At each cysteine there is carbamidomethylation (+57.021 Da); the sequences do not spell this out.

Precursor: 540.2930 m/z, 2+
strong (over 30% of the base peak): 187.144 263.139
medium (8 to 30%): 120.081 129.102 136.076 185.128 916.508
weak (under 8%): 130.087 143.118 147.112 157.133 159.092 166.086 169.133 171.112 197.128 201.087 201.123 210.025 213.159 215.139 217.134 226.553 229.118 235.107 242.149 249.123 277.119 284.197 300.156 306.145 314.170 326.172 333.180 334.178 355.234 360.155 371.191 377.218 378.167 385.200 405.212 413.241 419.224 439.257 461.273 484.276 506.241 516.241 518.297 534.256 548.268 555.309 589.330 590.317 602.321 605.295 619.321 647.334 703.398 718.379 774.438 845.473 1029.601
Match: LAEVAYAVPF (confidence 0.99)
Theoretical neutral mass: 1078.5699 Da
Precursor mass error: +1.4 ppm
Bond coverage: 8 of 9
Species: Fervidobacterium pennivorans
Observed mass: 1078.571 Da
Cleavage: one end was not made by the enzyme
Order not shown by the fragments: L1-A2
Assigned peaks: 166.086 y1, 263.139 y2, 185.128 b2, 314.170 b3, 413.241 b4, 484.276 b5, 647.334 b6, 718.379 b7, 157.133 a2, 143.118 internal-VA-CO, 169.133 internal-VP-CO, 171.112 internal-VA, 197.128 internal-VP, 201.087 internal-AE, 201.123 internal-EV-CO, 229.118 internal-EV, 235.107 internal-AY, 300.156 internal-AEV, 306.145 internal-AYA, 334.178 internal-VAY, 371.191 internal-AEVA, 405.212 internal-VAYA, 120.081 immonium F, 136.076 immonium Y

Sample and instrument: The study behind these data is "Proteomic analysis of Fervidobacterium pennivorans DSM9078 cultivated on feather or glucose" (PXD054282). The analysed material came from Fervidobacterium pennivorans DSM 9078. Sample details: strain: DSM 9078; genome: CP003260. Protease: trypsin. Spectra were acquired on Orbitrap Exploris 480.